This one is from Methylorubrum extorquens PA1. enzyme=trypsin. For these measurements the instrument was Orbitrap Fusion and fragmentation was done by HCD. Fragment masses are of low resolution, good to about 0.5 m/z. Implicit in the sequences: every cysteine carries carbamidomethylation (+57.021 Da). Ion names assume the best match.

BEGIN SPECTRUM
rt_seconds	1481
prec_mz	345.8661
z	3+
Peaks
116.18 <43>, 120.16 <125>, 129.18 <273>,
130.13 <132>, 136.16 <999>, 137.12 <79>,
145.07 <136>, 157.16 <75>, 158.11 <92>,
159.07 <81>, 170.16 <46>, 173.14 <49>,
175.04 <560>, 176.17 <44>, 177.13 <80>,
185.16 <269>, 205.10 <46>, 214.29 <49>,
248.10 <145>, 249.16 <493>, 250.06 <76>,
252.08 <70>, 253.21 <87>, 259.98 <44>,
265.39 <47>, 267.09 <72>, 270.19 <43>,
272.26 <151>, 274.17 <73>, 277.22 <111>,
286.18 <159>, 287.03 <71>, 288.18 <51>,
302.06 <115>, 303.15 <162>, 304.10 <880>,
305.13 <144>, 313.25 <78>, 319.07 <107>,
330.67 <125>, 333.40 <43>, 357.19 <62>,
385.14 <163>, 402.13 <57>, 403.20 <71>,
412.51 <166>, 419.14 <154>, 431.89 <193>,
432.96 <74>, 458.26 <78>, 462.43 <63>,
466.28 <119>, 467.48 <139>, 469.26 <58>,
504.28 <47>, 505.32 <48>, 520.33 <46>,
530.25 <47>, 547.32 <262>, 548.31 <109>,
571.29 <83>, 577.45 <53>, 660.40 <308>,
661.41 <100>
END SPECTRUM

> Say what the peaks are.
175.04  y1 +R
304.10  y2 +E
419.14  y3 +D
547.32  y4 +K
274.17  y4²⁺
660.40  y5 +L
330.67  y5²⁺
412.51  y6²⁺ +Y
402.13  y3-NH3
185.16  a2
136.16  imm(Y)
548.31  y4 iso1
661.41  y5 iso1

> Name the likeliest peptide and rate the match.
- VLYLKDER	0.99

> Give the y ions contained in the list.
y1, y2, y3, y4, y5 and y6.